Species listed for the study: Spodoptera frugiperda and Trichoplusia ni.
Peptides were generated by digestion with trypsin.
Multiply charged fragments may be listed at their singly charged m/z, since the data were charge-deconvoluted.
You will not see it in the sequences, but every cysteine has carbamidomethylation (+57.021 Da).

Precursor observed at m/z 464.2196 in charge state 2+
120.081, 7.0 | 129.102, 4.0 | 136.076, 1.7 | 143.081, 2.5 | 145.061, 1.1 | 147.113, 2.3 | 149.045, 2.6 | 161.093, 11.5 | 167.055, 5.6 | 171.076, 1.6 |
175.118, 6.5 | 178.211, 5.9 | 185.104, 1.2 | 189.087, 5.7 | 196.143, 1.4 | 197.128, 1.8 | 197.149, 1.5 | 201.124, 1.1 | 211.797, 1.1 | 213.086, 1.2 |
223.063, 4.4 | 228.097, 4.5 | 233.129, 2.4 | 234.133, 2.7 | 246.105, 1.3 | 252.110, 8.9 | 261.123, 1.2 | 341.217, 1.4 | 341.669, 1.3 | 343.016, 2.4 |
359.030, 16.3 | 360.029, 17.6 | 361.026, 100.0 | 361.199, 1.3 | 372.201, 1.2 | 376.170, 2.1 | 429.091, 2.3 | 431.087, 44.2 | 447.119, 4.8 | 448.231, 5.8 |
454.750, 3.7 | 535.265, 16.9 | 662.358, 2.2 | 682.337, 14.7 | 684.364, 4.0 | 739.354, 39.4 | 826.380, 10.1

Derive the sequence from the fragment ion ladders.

In neutral form, the 2+ precursor at m/z 464.2196 has a mass of 926.425 Da.

From the C-terminus, the y series, with water plus one proton (19.018) as its origin:
y1 175.118: +156.100 = R
y2 361.199: +186.081 = W
y3 448.231: +87.032 = S
y4 535.265: +87.034 = S
y5 682.337: +147.072 = F
y6 739.354: +57.017 = G
y7 826.380: +87.026 = S
What is left from the last y ion to MH+: 101.05 = T

b ladder, starting at 1.007 for a proton, read from the N-terminus:
b2 189.087: +188.080 = a gap (could be G + M, or S + T, in either order)
b3 246.105: +57.018 = G

The peptide that matches is TSGFSSWR, with a calculated mass of 926.425 Da.

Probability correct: 99%
Ions assigned: {"y1": 175.118, "y2": 361.199, "y3": 448.231, "y4": 535.265, "y5": 682.337, "y5++": 341.669, "y6": 739.354, "y7": 826.380, "b2": 189.087, "b3": 246.105, "b2-H2O": 171.076, "b3-H2O": 228.097, "a2": 161.093, "immonium F": 120.081}